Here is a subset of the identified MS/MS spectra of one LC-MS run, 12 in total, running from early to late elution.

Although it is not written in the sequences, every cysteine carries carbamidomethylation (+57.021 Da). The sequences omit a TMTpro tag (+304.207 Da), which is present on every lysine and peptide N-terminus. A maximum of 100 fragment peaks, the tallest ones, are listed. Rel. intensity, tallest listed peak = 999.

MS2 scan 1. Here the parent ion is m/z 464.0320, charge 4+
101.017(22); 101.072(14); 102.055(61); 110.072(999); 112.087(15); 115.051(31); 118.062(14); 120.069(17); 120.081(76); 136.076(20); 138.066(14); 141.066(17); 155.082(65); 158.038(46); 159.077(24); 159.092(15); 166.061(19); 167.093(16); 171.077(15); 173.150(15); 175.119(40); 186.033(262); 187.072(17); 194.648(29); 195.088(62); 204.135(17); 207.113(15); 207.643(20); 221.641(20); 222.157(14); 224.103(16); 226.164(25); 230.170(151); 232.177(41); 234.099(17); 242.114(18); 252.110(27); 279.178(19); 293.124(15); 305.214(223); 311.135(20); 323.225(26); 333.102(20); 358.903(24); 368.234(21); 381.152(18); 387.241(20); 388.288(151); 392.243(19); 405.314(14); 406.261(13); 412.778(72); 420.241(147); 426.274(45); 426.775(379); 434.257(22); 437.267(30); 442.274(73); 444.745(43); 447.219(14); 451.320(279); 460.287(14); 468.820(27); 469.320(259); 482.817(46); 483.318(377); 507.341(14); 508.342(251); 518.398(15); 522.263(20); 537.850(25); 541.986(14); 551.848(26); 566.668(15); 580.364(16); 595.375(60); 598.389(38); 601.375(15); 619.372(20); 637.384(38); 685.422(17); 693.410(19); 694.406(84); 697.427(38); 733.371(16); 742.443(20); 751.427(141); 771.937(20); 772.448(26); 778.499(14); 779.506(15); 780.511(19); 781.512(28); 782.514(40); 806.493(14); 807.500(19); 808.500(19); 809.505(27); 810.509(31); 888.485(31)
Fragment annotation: 110.072 imm H; 426.775 b2²⁺; 483.318 b3²⁺; 451.320 y1; 508.342 y2; 305.214 intact tag; 420.241 b1; 751.427 y5; 694.406 y4; 195.088 HG internal; 102.055 imm E; 444.745 y6²⁺; 637.384 y3; 115.051 GG internal; 888.485 y6; 252.110 HGG internal; 551.848 b4²⁺; 226.164 y1²⁺; 159.077 GE-CO internal; 368.234 b4³⁺; 387.241 b5³⁺; 619.372 y3-H2O; 392.243 a1; 381.152 HGGE internal; 187.072 GE internal; 167.093 HG-CO internal
Assignment: DKIHGGEGK
How sure: firm
PTMs: only the fixed ones
Bonds covered: 8 of 8
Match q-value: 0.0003

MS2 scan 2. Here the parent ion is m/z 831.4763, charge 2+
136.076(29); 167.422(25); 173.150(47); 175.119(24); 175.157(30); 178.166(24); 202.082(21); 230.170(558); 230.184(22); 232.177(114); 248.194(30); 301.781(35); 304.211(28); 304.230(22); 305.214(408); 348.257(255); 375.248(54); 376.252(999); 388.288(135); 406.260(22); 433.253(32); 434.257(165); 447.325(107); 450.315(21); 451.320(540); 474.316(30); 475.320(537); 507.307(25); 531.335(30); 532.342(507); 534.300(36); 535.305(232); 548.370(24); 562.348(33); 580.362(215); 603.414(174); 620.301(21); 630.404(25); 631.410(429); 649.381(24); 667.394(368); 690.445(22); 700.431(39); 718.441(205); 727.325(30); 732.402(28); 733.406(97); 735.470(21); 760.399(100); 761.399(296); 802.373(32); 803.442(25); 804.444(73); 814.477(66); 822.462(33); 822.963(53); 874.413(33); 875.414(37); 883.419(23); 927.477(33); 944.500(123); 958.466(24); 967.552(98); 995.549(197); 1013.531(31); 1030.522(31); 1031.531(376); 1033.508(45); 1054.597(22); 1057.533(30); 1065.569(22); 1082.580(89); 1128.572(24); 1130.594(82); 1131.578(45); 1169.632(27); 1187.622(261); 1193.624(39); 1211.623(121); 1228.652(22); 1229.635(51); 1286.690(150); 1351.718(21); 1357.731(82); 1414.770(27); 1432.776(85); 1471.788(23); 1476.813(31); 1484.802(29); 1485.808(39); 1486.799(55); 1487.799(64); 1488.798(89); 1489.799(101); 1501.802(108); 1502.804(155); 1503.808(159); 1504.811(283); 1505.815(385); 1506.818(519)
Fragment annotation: 376.252 b1; 451.320 y1; 475.320 b2; 532.342 b3; 631.410 b4; 305.214 intact tag; 1031.531 y6; 667.394 y3; 1187.622 y8; 348.257 a1; 580.362 y2; 718.441 b5; 995.549 b7; 603.414 a4; 1286.690 y9; 944.500 y5; 1211.623 b9; 447.325 a2; 967.552 a7; 1082.580 b8; 1130.594 y7; 814.477 b6-H2O; 822.963 prec-NH3²⁺; 700.431 b5-H2O; 562.348 y2-H2O; 927.477 y5-NH3; 822.462 prec-H2O²⁺; 1013.531 y6-H2O; 136.076 imm Y; 649.381 y3-H2O; 690.445 a5; 202.082 SN internal
Assignment: AVGVSNYSEK
How sure: firm
PTMs: only the fixed ones
Bonds covered: 8 of 9
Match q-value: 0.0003

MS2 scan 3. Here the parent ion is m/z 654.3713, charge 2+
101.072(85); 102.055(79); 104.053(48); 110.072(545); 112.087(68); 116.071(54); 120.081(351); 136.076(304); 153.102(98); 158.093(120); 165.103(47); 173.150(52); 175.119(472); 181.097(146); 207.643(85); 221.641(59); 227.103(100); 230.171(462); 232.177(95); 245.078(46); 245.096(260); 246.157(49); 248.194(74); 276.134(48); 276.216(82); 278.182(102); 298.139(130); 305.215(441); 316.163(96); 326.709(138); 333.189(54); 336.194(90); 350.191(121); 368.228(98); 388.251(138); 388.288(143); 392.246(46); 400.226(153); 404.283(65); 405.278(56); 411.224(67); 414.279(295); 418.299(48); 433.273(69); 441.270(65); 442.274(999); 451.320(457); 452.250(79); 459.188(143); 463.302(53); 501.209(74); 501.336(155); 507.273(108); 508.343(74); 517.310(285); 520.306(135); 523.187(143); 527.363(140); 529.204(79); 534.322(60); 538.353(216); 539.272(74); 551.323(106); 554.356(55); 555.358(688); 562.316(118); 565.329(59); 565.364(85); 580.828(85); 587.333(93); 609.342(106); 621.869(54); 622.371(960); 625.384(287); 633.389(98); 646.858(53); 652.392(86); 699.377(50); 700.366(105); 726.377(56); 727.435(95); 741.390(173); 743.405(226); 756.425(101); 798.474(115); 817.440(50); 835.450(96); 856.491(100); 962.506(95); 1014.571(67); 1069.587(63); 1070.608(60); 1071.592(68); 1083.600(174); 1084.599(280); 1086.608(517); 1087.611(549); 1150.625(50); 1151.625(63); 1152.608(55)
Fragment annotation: 622.371 prec-CH4SO²⁺; 175.119 y1; 305.215 intact tag; 517.310 y5; 743.405 y7; 501.336 b2-CH4SO; 158.093 y1-NH3; 798.474 b5-CH4SO; 856.491 y8; 316.163 y3-NH3; 727.435 b4-CH4SO; 102.055 imm E; 452.250 b1; 112.087 imm R-NH3; 565.329 b2; 726.377 y7-NH3; 333.189 y3; 246.157 y2; 104.053 imm M
Assignment: M[Oxidation]LPEAISAR
How sure: good
PTMs: oxidation on M1
Bonds covered: 6 of 8
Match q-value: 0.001

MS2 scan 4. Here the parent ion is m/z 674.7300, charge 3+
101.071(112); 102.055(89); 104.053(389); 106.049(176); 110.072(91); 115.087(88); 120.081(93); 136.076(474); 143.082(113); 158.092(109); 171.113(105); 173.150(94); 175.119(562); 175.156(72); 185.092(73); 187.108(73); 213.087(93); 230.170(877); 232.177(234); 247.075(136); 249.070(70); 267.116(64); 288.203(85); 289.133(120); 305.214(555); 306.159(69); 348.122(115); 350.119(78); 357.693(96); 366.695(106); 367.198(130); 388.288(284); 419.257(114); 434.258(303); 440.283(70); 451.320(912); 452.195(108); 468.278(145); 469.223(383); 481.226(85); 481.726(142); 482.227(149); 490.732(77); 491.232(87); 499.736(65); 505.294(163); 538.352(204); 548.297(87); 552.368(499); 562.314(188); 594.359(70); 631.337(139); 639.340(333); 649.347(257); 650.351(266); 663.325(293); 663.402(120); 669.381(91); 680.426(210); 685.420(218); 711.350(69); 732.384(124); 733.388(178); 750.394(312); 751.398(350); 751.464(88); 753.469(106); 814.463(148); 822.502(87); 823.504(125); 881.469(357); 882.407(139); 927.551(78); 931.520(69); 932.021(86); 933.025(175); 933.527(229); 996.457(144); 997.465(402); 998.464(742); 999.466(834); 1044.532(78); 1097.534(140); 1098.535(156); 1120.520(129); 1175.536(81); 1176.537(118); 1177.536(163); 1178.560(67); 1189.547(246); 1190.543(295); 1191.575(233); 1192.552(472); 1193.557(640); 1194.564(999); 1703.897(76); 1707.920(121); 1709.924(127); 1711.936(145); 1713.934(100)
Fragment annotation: 451.320 y1; 305.214 intact tag; 663.325 b3; 685.420 y3; 680.426 y6²⁺; 538.352 y2; 814.463 y4; 419.257 b1; 120.081 imm F; 669.381 b6²⁺; 102.055 imm E; 548.297 b2; 927.551 y5
Assignment: NEDKLEFSK
How sure: good
PTMs: only the fixed ones
Bonds covered: 8 of 8
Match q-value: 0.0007

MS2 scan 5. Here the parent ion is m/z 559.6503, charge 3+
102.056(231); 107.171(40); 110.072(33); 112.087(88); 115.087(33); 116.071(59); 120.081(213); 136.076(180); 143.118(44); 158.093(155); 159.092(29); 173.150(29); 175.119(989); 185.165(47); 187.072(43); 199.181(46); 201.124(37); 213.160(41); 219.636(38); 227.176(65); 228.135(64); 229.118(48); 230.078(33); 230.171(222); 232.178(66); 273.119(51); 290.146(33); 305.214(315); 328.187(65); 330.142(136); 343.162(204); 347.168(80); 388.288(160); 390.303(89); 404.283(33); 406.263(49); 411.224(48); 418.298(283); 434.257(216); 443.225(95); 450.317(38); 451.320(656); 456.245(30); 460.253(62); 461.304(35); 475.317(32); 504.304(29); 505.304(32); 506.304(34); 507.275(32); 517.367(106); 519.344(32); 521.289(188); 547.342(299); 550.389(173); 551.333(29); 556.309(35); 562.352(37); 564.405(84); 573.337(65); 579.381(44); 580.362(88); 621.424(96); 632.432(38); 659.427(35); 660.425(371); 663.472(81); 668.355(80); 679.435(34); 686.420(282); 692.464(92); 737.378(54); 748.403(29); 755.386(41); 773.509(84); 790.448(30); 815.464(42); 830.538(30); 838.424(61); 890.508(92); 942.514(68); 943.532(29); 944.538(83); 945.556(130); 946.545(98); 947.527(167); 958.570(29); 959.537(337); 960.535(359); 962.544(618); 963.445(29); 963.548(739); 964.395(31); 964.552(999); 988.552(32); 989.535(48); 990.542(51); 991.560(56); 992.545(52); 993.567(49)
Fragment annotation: 451.320 y1; 305.214 intact tag; 102.056 imm E; 120.081 imm F; 521.289 b2; 621.424 y3; 692.464 y4; 564.405 y2; 668.355 b3; 838.424 b5-H2O; 737.378 b4-H2O; 755.386 b4
Assignment: SEFSTEAGLK
How sure: good
PTMs: only the fixed ones
Bonds covered: 7 of 9
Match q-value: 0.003

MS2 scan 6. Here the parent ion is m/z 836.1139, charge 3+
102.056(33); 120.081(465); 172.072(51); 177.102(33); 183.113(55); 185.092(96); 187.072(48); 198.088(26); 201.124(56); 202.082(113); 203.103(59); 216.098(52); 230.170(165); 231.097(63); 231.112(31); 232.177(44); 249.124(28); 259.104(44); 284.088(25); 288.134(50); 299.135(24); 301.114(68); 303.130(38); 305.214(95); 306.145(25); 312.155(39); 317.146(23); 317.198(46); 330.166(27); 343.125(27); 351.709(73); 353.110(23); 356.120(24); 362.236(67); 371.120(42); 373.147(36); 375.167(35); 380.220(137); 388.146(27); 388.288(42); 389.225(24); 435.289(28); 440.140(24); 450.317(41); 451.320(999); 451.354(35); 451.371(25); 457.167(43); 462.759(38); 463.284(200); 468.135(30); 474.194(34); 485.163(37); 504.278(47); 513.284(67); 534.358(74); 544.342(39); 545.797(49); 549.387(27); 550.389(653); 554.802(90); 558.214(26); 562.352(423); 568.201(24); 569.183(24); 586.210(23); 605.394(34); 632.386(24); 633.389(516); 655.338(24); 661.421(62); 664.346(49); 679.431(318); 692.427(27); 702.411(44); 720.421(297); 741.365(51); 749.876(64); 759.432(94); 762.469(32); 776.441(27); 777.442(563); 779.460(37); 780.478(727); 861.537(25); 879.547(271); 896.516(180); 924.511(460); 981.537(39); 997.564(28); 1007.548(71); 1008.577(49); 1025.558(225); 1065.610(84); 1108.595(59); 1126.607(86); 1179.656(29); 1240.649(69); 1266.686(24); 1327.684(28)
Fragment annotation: 451.320 y1; 780.478 y4; 550.389 y2; 777.442 b6; 633.389 b4; 120.081 imm F; 924.511 b7; 562.352 b3; 679.431 y3; 720.421 b5; 879.547 y5; 1025.558 b8; 463.284 b2; 896.516 a7; 202.082 NS internal; 185.092 TT-H2O internal; 305.214 intact tag; 759.432 b6-H2O; 1126.607 b9; 1065.610 y7; 534.358 a3; 1007.548 b8-H2O; 1240.649 b10; 301.114 NGE internal; 362.236 b1; 231.097 TE internal; 661.421 y3-H2O; 1108.595 b9-H2O; 203.103 TT internal; 201.124 TV internal; 183.113 TV-H2O internal; 216.098 TN internal; 172.072 NG internal; 288.134 GFT-H2O internal; 187.072 GE internal; 702.411 b5-H2O; 259.104 SNG internal; 312.155 EVT-H2O internal; 544.342 b3-H2O; 303.130 TNS internal; 373.147 NSNG internal; 605.394 a4; 102.056 imm E; 762.469 y4-H2O; 231.112 FT-H2O internal; 1179.656 y8; 997.564 a8; 249.124 FT internal; 1327.684 b11; 435.289 a2; 692.427 a5; 388.146 SNGE internal; 330.166 EVT internal; 198.088 TN-H2O internal; 861.537 y5-H2O; 306.145 GFT internal; 1266.686 y9; 299.135 TTN-H2O internal; 317.146 TTN internal
Assignment: GTVASGFTTNSNGEVTEVK
How sure: firm
PTMs: only the fixed ones
Bonds covered: 17 of 18
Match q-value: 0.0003

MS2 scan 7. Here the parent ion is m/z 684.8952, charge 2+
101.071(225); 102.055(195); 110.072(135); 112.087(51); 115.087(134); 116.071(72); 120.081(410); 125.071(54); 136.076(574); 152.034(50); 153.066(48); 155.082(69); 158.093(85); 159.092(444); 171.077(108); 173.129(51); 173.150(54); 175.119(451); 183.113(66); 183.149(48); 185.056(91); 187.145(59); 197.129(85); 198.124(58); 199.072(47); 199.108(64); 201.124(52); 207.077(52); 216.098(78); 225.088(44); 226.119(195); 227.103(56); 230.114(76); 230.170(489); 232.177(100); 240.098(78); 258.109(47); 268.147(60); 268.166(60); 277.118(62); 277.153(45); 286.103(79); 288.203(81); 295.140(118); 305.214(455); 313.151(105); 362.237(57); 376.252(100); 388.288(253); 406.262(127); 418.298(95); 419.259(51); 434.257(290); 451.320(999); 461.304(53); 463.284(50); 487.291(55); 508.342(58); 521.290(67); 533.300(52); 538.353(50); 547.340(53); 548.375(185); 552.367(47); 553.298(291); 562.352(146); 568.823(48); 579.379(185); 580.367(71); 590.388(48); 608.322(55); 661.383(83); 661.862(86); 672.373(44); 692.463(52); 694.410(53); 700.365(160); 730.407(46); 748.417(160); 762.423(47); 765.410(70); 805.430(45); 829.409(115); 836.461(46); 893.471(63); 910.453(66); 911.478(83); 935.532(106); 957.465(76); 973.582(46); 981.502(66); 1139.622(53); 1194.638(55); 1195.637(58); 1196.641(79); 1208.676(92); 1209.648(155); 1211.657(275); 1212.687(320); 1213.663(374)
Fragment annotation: 136.076 imm Y; 305.214 intact tag; 175.119 y1; 434.257 b1; 102.055 imm E; 748.417 b4; 406.262 a1; 935.532 y8; 158.093 y1-NH3; 911.478 b5; 661.383 b3; 288.203 y2; 893.471 b5-H2O; 547.340 b2; 112.087 imm R-NH3; 730.407 b4-H2O
Assignment: ELNSYVALR
How sure: firm
PTMs: only the fixed ones
Bonds covered: 7 of 8
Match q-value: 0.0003

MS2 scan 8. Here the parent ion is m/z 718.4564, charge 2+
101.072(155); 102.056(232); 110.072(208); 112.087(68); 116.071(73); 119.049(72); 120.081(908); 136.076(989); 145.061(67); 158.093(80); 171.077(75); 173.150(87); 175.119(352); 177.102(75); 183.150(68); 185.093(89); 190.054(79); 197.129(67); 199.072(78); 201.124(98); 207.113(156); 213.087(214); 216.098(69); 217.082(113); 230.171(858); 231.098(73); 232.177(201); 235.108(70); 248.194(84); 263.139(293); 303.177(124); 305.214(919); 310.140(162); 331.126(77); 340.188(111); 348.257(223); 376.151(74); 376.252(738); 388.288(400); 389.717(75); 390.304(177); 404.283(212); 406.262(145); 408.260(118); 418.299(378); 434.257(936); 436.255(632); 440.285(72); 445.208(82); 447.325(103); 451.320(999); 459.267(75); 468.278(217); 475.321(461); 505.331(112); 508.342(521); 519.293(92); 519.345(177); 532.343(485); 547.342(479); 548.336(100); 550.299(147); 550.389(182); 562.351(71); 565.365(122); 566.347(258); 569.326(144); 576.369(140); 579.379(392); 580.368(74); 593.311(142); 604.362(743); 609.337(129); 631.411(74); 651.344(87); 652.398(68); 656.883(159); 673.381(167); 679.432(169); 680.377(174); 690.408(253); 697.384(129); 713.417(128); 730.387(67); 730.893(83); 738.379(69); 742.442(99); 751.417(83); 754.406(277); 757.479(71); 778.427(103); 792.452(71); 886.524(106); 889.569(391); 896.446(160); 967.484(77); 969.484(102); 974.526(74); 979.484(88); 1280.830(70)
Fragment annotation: 451.320 y1; 434.257 b1; 305.214 intact tag; 547.342 b2; 889.569 y5; 102.056 imm E; 550.389 y2; 519.345 a2; 679.432 y3; 406.262 a1; 886.524 b5; 757.479 b4
Assignment: EIPIEVK
How sure: good
PTMs: only the fixed ones
Bonds covered: 5 of 6
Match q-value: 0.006
Likely co-fragmented peptide: MNTSTGAPPDYFDK (3+), giving 550.299 b2; 566.347 y2; 651.344 b3; 713.417 y3; 738.379 b4; 896.446 b6; 967.484 b7

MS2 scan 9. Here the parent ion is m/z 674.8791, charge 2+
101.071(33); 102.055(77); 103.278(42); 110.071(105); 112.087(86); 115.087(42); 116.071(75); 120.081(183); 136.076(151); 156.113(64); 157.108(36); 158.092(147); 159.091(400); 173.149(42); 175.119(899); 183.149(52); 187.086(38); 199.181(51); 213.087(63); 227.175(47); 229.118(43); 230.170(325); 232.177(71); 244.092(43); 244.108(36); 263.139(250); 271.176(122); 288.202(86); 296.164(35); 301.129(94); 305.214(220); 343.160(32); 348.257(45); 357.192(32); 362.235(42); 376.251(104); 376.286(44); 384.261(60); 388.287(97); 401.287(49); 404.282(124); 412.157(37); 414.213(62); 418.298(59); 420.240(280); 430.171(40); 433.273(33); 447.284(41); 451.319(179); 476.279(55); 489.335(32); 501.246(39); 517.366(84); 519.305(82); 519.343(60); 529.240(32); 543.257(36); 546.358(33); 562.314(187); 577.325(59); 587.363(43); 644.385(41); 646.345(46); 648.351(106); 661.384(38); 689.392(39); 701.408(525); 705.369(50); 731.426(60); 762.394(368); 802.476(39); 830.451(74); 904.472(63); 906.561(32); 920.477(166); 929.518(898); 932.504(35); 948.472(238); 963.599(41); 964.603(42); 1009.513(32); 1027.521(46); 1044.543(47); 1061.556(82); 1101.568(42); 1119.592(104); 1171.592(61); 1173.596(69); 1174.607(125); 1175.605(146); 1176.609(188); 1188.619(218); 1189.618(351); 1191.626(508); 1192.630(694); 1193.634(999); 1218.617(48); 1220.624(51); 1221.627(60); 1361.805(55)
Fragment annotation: 175.119 y1; 929.518 y8; 701.408 y6; 159.091 imm W; 762.394 b5; 420.240 b1; 948.472 b6; 305.214 intact tag; 920.477 a6; 158.092 y1-NH3; 271.176 y2-NH3; 648.351 b3; 301.129 GGW internal; 288.202 y2; 112.087 imm R-NH3; 519.305 b2; 1061.556 b7; 102.055 imm E; 830.451 y7; 414.213 GGWL internal; 384.261 y3-NH3; 705.369 b4; 401.287 y3; 587.363 y4; 244.092 EGG internal; 644.385 y5; 430.171 EGGW internal; 157.108 y1-H2O; 343.160 VEGG internal; 357.192 GWL internal
Assignment: DVEGGWLLR
How sure: firm
PTMs: only the fixed ones
Bonds covered: 8 of 8
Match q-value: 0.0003
Likely co-fragmented peptide: AADVGADLVGKIER (3+), giving 447.284 b2; 562.314 b3; 661.384 b4; 904.472 b7; 906.561 y5; 1361.805 y10

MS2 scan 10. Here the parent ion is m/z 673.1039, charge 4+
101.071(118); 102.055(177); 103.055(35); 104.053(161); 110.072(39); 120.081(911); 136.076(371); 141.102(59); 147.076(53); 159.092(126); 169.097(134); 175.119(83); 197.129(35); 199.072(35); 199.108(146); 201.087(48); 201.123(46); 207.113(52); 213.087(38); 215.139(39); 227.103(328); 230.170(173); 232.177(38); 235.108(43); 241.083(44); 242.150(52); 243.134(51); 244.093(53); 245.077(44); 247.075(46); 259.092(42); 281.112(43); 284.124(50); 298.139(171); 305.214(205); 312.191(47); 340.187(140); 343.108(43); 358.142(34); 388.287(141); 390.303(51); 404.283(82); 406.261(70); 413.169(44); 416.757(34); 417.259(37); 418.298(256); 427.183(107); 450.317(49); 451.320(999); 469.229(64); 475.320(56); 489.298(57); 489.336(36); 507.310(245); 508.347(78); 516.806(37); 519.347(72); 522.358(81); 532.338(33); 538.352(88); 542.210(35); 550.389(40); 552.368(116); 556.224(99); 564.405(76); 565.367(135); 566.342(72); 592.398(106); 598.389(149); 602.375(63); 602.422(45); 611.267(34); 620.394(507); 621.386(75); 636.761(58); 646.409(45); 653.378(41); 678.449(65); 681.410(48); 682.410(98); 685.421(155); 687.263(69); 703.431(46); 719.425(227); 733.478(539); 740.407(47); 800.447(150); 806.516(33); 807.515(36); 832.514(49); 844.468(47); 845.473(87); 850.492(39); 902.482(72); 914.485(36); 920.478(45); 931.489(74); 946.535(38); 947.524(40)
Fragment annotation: 451.320 y1; 120.081 imm F; 733.478 b4; 620.394 b3; 507.310 b2; 305.214 intact tag; 102.055 imm E; 298.139 PAE internal; 104.053 imm M; 685.421 y3; 800.447 y4; 598.389 y2; 340.187 PEI internal; 427.183 PAEE internal; 592.398 a3; 556.224 PAEEE internal; 931.489 y5; 406.261 b1; 687.263 PAEEEM internal; 489.298 b2-H2O; 358.142 EMP internal
Assignment: TTILPAEEEMPEIMDSFK
How sure: firm
PTMs: only the fixed ones
Bonds covered: 9 of 17
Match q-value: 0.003

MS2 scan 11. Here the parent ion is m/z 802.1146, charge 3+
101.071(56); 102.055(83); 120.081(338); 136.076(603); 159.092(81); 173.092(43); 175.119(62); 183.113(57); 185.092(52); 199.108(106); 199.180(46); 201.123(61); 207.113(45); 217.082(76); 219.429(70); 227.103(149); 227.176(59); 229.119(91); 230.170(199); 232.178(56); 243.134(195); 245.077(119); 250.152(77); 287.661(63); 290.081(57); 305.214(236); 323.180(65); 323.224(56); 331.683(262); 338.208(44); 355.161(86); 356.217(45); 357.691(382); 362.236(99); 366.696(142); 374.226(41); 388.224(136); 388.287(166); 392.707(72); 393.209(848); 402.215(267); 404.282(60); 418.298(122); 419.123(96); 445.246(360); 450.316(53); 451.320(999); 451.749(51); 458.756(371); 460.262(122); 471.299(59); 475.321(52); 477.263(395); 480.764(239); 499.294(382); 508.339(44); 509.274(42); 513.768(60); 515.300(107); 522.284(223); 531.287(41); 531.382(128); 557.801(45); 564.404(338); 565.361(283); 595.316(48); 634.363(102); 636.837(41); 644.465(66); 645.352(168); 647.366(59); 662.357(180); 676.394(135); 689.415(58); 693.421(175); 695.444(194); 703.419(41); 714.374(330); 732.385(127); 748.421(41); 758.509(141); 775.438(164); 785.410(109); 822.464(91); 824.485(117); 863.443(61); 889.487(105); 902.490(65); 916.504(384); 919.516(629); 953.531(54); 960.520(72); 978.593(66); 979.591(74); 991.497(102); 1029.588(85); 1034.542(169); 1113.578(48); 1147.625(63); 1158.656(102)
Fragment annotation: 451.320 y1; 919.516 y5; 477.263 b2; 916.504 b7; 714.374 b5-H2O; 565.361 y2; 305.214 intact tag; 693.421 y3; 1034.542 y6; 645.352 b4; 676.394 y3-NH3; 732.385 b5; 460.262 y5²⁺; 785.410 b6-H2O; 362.236 b1; 822.464 y4; 355.161 PEQ internal; 1029.588 b8; 102.055 imm E; 902.490 y5-NH3; 1147.625 y7; 101.071 imm Q; 451.749 y5-NH3²⁺; 356.217 LLE internal; 338.208 LLE-H2O internal
Assignment: GDPASALLEVLDPEQNK
How sure: firm
PTMs: only the fixed ones
Bonds covered: 13 of 16
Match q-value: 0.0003
Likely co-fragmented peptide: GHYLNATAGTCEEMIK (3+), giving 499.294 b2; 564.404 y2; 662.357 b3; 695.444 y3; 775.438 b4; 824.485 y4; 889.487 b5; 953.531 y5; 960.520 b6

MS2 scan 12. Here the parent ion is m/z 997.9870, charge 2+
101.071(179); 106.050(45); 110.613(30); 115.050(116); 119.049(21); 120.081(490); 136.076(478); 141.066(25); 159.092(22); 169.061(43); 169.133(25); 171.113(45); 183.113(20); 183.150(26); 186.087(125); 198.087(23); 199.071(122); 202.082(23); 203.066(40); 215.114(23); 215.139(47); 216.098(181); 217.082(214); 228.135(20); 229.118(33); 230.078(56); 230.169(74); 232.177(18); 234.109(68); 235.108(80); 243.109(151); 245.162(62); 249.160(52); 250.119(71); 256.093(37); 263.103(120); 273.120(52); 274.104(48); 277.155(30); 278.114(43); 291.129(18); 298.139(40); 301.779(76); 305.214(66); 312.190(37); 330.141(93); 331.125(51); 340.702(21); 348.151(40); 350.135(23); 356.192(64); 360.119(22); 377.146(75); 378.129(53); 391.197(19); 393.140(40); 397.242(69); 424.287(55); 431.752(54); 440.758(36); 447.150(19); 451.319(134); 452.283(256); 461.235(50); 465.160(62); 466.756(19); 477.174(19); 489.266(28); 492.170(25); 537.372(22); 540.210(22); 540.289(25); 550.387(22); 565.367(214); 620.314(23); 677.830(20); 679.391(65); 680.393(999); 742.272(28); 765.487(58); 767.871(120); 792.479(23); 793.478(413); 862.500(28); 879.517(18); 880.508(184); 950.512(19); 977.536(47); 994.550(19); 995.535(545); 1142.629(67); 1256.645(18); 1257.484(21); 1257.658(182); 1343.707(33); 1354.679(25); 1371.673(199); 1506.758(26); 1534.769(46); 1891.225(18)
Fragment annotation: 680.393 b3; 995.535 b6; 120.081 imm F; 136.076 imm Y; 793.478 b4; 452.283 b1; 565.367 b2; 217.082 y2-NH3; 1371.673 b9; 880.508 b5; 216.098 y2-H2O; 101.071 imm Q; 243.109 GGQ internal; 186.087 GQ internal; 263.103 DF internal; 115.050 GG internal; 330.141 y4-H2O; 235.108 DF-CO internal; 377.146 FDN internal; 250.119 NY-CO internal; 234.109 y2; 305.214 intact tag; 356.192 IGGQ internal; 465.160 SDFD internal; 765.487 a4; 230.078 DN internal; 424.287 a1; 378.129 DFD internal; 273.120 y3-H2O; 249.160 YI-CO internal; 331.125 y4-NH3; 461.235 y5; 274.104 y3-NH3; 171.113 IG internal; 106.050 y1; 278.114 NY internal; 393.140 DNY internal; 203.066 SD internal; 348.151 y4; 229.118 LD internal; 277.155 YI internal; 862.500 b5-H2O; 492.170 DFDN internal; 350.135 SDF internal; 202.082 DN-CO internal; 537.372 a2; 540.210 FDNY internal; 228.135 IGG internal; 391.197 NYI internal; 291.129 y3
Assignment: FLDISDFDNYIGGQS
How sure: firm
PTMs: only the fixed ones
Bonds covered: 12 of 14
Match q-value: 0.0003

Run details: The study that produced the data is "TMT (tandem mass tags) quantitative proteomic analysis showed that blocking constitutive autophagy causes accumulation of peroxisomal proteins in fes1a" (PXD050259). Sample origin: Arabidopsis thaliana. The study asks how autophagy contributes to acquired thermotolerance in Arabidopsis lacking the HSP70 co-chaperone FES1a. atg7 and atg7 fes1a seedlings were heat-acclimated, exposed to lethal heat stress and allowed to recover for 24 h, with unstressed seedlings as controls, in three biological replicates. Proteomes were compared by TMT quantitative proteomics. The sample: material: seedlings; medium: MS solid medium. Protease: trypsin. These are HCD spectra acquired on Q Exactive HF.